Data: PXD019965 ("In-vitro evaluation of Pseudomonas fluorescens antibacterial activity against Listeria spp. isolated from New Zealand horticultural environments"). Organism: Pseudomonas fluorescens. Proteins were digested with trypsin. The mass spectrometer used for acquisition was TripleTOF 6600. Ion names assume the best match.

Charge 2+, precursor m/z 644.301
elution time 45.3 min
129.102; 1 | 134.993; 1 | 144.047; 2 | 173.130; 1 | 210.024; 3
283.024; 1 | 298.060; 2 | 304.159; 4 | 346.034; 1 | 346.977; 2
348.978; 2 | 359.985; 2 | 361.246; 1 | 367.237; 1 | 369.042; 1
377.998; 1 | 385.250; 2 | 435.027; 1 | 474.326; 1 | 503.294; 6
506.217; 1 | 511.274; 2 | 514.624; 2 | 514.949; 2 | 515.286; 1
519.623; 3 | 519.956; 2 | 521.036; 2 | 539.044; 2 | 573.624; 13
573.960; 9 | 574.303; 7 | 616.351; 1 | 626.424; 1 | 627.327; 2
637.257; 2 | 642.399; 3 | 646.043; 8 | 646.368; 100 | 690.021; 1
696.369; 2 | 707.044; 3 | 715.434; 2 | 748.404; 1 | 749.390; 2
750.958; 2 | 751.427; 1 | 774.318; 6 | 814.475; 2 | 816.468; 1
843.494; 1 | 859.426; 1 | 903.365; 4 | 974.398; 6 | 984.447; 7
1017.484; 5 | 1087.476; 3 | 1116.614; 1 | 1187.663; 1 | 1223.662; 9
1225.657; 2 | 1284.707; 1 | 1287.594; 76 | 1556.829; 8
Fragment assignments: 304.16 [y2], 506.22 [y4], 637.26 [y5], 774.32 [y6], 903.37 [y7], 974.40 [y8], 1087.48 [y9], 385.25 [b4], 984.45 [b9], 367.24 [b4-H2O], 173.13 [a2], 1287.59 [p]
Peptide matches:
1. SLLAEHMSDER (very likely)
Chemical formula: C52H86N16O20S
Intensity explained: 32%
Neutral mass: 1286.587 Da
Order not shown by the fragments: S1-L2, S8-D9, E10-R11